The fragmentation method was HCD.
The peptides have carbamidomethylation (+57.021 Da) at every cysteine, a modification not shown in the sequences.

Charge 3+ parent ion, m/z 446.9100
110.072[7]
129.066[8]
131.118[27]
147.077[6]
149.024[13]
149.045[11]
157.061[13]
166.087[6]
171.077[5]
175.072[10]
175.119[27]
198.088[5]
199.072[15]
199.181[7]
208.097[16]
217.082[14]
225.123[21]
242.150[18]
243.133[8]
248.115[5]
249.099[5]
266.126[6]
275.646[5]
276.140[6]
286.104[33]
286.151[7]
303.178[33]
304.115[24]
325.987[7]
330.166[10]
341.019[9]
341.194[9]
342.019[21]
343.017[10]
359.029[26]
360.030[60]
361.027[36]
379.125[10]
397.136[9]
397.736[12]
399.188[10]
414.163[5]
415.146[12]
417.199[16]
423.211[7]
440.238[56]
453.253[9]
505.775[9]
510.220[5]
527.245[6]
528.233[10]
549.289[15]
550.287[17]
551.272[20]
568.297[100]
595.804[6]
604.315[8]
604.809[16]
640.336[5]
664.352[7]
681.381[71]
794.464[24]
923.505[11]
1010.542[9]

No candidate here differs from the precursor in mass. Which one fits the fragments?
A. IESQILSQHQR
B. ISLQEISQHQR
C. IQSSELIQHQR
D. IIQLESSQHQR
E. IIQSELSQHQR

C: IQSSELIQHQR. For the b and y ions, the match counts are 6 for A, 4 for B, 13 for C, 4 for D and 4 for E.

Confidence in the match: 0.98
Peak labels: [(110.072, "immonium H"), (147.077, "internal SS-CO"), (157.061, "internal SS-H2O"), (175.072, "internal SS"), (175.119, "y1"), (199.072, "internal SE-H2O"), (217.082, "internal SE"), (225.123, "b2-NH3"), (242.150, "b2"), (243.133, "internal EL"), (266.126, "internal QH"), (276.140, "y4-NH3²⁺"), (286.104, "internal SSE-H2O"), (286.151, "y2-NH3"), (303.178, "y2"), (304.115, "internal SSE"), (330.166, "internal SEL"), (341.194, "y5²⁺"), (397.736, "y6²⁺"), (399.188, "b4-NH3"), (417.199, "internal SSEL"), (423.211, "y3-NH3"), (440.238, "y3"), (453.253, "y7-H2O²⁺"), (505.775, "y8²⁺"), (527.245, "b5-H2O"), (528.233, "b5-NH3"), (549.289, "y9²⁺"), (550.287, "y4-H2O"), (551.272, "y4-NH3"), (568.297, "y4"), (604.315, "y10-H2O²⁺"), (604.809, "y10-NH3²⁺"), (640.336, "b6-H2O"), (664.352, "y5-NH3"), (681.381, "y5"), (794.464, "y6"), (923.505, "y7"), (1010.542, "y8")]